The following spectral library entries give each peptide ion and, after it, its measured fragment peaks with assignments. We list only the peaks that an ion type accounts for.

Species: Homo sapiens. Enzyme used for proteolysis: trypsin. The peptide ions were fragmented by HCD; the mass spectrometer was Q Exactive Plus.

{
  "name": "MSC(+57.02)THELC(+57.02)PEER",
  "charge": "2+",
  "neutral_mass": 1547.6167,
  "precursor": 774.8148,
  "peak_mz": [104.053, 110.071, 133.043, 175.119, 304.160, 361.100, 530.254, 535.240, 599.206, 617.218, 665.777, 690.286, 709.297, 746.256, 765.812, 803.370, 859.333, 932.414, 1019.376, 1069.471, 1170.518],
  "RelativeIntensity": [86, 447, 355, 611, 687, 293, 518, 348, 86, 93, 356, 423, 602, 369, 472, 739, 94, 999, 106, 716, 350],
  "ion": ["imm(M)", "imm(H)", "imm(C(cam))", "y1", "y2", "b3-18", "y4", "y8^2+", "b5-18", "b5", "y10^2+", "y5", "y11^2+", "b6", "precursor-18^2+", "y6", "b7", "y7", "b8", "y8", "y9"]
}
Estimated confidence: 99%

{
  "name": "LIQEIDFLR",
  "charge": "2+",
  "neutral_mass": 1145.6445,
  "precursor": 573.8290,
  "peak_mz": [101.071, 102.055, 120.081, 175.120, 199.181, 227.175, 288.203, 435.272, 451.742, 550.301, 663.383, 792.428, 902.482, 903.451, 920.485, 1033.557],
  "RelativeIntensity": [254, 347, 850, 386, 999, 185, 176, 330, 340, 280, 313, 271, 60, 199, 571, 44],
  "ion": ["imm(Q)", "imm(E)", "imm(F)", "y1", "a2", "b2", "y2", "y3", "y7-18^2+", "y4", "y5", "y6", "y7-18", "y7-17", "y7", "y8"]
}
Estimated confidence: 99%

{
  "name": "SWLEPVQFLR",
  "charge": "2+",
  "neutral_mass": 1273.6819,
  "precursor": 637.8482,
  "peak_mz": [101.071, 102.055, 120.081, 159.091, 169.133, 175.119, 197.128, 215.139, 243.134, 246.124, 256.107, 274.118, 288.202, 325.187, 380.229, 387.202, 429.211, 435.271, 472.252, 488.249, 492.287, 516.245, 546.301, 563.332, 662.397, 742.421, 759.450, 870.486, 888.492, 1001.576],
  "RelativeIntensity": [23, 48, 107, 51, 44, 125, 29, 77, 105, 573, 11, 948, 27, 68, 100, 131, 12, 56, 35, 11, 10, 33, 12, 57, 30, 36, 999, 49, 374, 495],
  "ion": ["imm(Q)", "imm(E)", "imm(F)", "imm(W)", "int(PV-28)", "y1", "int(PV)", "int(LE-28)", "int(LE)", "a2", "b2-18", "b2", "y2", "int(PVQ)", "y6^2+", "b3", "int(WLE)", "y3", "int(PVQF)", "a4", "y8-18^2+", "b4", "y4-17", "y4", "y5", "y6-17", "y6", "y7-18", "y7", "y8"]
}
Estimated confidence: 99%

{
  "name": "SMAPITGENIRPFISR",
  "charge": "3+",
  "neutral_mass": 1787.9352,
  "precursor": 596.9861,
  "peak_mz": [102.055, 104.053, 120.081, 141.102, 158.092, 169.097, 173.128, 175.119, 183.114, 183.149, 187.143, 191.085, 197.128, 201.123, 211.144, 215.139, 216.098, 219.080, 244.092, 245.125, 282.181, 290.116, 312.190, 500.616, 501.797, 566.316, 594.829, 619.356, 636.346, 636.837, 645.351, 693.382, 701.892, 741.415, 741.907, 750.419, 758.431, 777.427, 785.937, 1272.678],
  "RelativeIntensity": [32, 17, 130, 64, 19, 65, 26, 133, 12, 341, 21, 480, 18, 115, 99, 50, 17, 451, 15, 19, 10, 84, 30, 177, 47, 19, 145, 73, 25, 33, 816, 24, 375, 46, 64, 999, 34, 28, 382, 37],
  "ion": ["imm(E)", "imm(M)", "imm(F)", "int(AP-28)", "y1-17", "int(AP)", "int(IS-28)", "y1", "int(IS-18)", "int(PI-28)", "int(IT-28)", "a2", "int(IT-18)", "int(IS)", "int(PI)", "int(IT)", "int(EN-28)", "b2", "int(EN)", "y2-17", "int(API)", "b3", "int(PIT)", "y13^3+", "y8^2+", "y9^2+", "y10^2+", "y5", "y11-18^2+", "y11-17^2+", "y11^2+", "y12-17^2+", "y12^2+", "y13-18^2+", "y13-17^2+", "y13^2+", "y6-17", "y14-17^2+", "y14^2+", "y11-17"]
}
Estimated confidence: 99%